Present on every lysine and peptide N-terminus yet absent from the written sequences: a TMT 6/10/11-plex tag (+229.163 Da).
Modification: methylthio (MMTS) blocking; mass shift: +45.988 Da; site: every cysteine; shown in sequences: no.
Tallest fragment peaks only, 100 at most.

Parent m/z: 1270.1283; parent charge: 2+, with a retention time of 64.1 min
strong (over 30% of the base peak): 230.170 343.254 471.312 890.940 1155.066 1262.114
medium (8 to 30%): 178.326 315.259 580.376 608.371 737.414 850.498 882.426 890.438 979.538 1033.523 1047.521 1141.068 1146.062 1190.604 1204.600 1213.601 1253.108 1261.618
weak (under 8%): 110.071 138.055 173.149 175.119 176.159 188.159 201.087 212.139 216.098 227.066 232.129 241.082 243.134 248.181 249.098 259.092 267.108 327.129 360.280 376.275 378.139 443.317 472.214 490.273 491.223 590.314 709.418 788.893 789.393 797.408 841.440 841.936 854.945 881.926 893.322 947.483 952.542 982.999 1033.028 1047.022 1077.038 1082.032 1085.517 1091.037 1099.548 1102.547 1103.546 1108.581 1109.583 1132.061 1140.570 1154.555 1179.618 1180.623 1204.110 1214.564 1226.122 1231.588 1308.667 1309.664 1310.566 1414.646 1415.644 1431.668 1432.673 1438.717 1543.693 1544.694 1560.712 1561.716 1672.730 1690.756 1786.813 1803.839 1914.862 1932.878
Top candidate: IQHELEEAEERADIAESQVN (tentative) or LQHELEEAEERADIAESQVN (tentative)
These differ only by I and L, which have the same mass.
Fragment annotation under the best match: 232.129 (y2), 1102.547 (y10), 1231.588 (y11), 1431.668 (y13), 1560.712 (y14), 343.254 (b1), 471.312 (b2), 608.371 (b3), 737.414 (b4), 850.498 (b5), 979.538 (b6), 1108.581 (b7), 1179.618 (b8), 1308.667 (b9), 797.408 (b11^2), 890.438 (b13^2), 1047.022 (b16^2), 1154.555 (b18^2), 1204.110 (b19^2), 1085.517 (y10-NH3), 1214.564 (y11-NH3), 1414.646 (y13-NH3), 1543.693 (y14-NH3), 1672.730 (y15-NH3), 1914.862 (y17-NH3), 788.893 (b11-NH3^2), 881.926 (b13-NH3^2), 1082.032 (b17-NH3^2), 1146.062 (b18-NH3^2), 315.259 (a1), 443.317 (a2), 580.376 (a3), 709.418 (a4), 1261.618 (precursor-NH3^2), 472.214 (ERAD internal), 110.071 (immonium H), 230.170 (cleaved tag), 789.393 (b11-NH3^2 13C), 890.940 (b13^2 13C), 1103.546 (y10 13C), 1109.583 (b7 13C), 1180.623 (b8 13C), 1309.664 (b9 13C), 1415.644 (y13-NH3 13C), 1432.673 (y13 13C), 1544.694 (y14-NH3 13C)

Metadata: This one is from Mus musculus. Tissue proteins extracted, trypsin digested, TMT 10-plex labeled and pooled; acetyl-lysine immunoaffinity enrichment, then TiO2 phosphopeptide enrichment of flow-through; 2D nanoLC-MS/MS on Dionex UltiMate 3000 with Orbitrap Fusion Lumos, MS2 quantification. Recorded for this sample: strain: C57BL/6J; material: quadriceps muscle; extract: TiO2 phosphopeptide enrichment (acetyl-lysine flow-through); sex: female; mixed groups: young, aged, aged + Corylin, pooled reference. The enzyme used for digestion was trypsin. Mass spectrometer used: Orbitrap Fusion Lumos.